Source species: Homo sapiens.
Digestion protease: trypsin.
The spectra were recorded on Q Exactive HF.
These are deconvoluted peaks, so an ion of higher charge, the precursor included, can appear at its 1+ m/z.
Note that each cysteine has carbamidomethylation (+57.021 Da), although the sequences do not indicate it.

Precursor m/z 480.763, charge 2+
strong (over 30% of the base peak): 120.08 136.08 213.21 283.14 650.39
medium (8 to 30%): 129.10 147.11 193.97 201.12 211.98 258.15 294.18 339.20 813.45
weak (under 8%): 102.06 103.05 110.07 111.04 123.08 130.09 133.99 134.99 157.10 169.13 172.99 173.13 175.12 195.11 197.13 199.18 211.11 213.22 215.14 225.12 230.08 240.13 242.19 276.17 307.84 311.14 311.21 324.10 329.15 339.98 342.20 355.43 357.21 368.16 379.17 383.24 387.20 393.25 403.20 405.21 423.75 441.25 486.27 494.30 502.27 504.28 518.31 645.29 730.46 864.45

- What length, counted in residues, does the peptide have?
  8 residues long.

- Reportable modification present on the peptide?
  No, none.

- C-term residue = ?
  Lysine [K].

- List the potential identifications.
  - FYGVTVFK - 99%

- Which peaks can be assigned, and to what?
  m/z 120.08: imm. F
m/z 650.39: y6
m/z 136.08: imm. Y
m/z 283.14: a2
m/z 813.45: y7
m/z 294.18: y2
m/z 129.10: y1-H2O
m/z 147.11: y1
m/z 201.12: internal VT
m/z 258.15: internal GVT
m/z 311.14: b2
m/z 393.25: y3
m/z 357.21: internal GVTV
m/z 494.30: y4
m/z 130.09: y1-NH3
m/z 240.13: internal GVT-H2O
m/z 368.16: b3
m/z 173.13: internal VT-CO
m/z 157.10: internal GV
m/z 276.17: y2-H2O